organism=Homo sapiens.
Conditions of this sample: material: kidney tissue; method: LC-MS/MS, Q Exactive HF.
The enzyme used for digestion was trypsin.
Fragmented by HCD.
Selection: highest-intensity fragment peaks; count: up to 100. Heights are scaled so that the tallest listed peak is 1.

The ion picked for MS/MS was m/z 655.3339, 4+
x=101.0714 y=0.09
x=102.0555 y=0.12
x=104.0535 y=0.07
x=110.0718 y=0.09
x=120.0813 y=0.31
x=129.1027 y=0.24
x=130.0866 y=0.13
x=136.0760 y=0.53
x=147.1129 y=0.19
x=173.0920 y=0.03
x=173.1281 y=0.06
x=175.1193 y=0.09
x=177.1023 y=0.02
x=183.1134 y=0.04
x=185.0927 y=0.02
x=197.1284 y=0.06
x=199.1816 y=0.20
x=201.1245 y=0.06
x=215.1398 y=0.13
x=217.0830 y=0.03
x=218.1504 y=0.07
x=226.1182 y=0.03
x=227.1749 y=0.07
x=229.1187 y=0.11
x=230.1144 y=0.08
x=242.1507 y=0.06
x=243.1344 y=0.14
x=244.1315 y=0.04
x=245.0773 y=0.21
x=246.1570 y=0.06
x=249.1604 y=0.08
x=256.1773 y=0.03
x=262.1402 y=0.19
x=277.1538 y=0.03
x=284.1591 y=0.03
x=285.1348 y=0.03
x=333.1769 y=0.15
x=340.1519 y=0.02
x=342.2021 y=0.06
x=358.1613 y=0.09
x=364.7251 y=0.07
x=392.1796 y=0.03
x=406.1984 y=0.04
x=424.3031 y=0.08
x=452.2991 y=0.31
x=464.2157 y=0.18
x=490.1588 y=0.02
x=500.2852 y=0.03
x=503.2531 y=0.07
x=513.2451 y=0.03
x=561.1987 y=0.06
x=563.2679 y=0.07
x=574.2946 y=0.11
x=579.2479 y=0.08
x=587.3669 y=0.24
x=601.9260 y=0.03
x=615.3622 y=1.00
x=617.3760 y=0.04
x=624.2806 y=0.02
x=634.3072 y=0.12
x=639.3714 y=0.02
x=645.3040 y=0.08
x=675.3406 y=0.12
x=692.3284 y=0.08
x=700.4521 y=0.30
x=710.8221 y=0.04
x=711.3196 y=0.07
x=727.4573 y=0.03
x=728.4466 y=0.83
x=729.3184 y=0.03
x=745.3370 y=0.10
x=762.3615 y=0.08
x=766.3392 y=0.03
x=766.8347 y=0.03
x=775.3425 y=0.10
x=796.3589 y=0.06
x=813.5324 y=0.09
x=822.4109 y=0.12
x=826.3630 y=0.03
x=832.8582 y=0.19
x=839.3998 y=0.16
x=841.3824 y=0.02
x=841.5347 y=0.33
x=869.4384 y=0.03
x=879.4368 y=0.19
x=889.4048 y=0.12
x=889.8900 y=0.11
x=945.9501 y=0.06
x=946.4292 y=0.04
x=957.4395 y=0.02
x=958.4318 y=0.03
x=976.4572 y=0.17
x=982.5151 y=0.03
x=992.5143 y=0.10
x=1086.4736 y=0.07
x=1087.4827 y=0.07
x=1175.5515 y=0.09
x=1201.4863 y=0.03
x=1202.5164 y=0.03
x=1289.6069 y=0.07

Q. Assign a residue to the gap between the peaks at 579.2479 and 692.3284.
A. Gap of 113.0805 observed, consistent with residue mass 113.0841 for leucine or isoleucine (L/I).

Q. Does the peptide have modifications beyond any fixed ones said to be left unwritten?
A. None to report.

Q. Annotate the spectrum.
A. 101.07 is Q immonium, 102.06 is E immonium, 104.05 is M immonium, 110.07 is H immonium, 120.08 is F immonium, 129.10 is y1-H2O, 130.09 is y1-NH3, 136.08 is Y immonium, 147.11 is y1, 197.13 is VP internal, 199.18 is IL-CO internal, 201.12 is LD-CO internal, 217.08 is DE-CO internal, 227.17 is IL internal, 229.12 is LD internal, 244.13 is y2-H2O, 245.08 is DE internal, 249.16 is YI-CO internal, 256.18 is b2, 262.14 is y2, 277.15 is YI internal, 285.13 is HF internal, 333.18 is y3, 340.15 is LDE-H2O internal, 342.20 is LLD internal, 358.16 is LDE internal, 364.73 is b6++, 424.30 is a4, 452.30 is b4, 464.22 is y4, 490.16 is DEMN internal, 513.25 is HFLD internal, 579.25 is y5, 587.37 is a5, 615.36 is b5, 645.30 is y11++, 692.33 is y6, 700.45 is a6, 710.82 is y12++, 728.45 is b6, 766.34 is y13-H2O++, 766.83 is y13-NH3++, 775.34 is y13++, 813.53 is a7, 832.86 is y14++, 839.40 is y7, 841.53 is b7, 889.40 is y15++, 945.95 is y16++, 976.46 is y8, 1087.48 is y9-NH3, 1175.55 is y10, 1289.61 is y11

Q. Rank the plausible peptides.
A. RVPVYILLDEMNAQHFLDMADK 0.99

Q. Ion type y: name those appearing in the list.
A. y1, y2, y3, y4, y5, y6, y7, y8, y10, y11, y12, y13, y14, y15 and y16.

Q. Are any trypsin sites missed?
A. 1: after R1.

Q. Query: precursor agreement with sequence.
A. Compared with the calculated m/z (655.3331), the error amounts to +1.2 ppm.

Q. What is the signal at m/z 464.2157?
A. That peak, m/z 464.2157, is y4: the last 4 residues (MADK), charge 1+.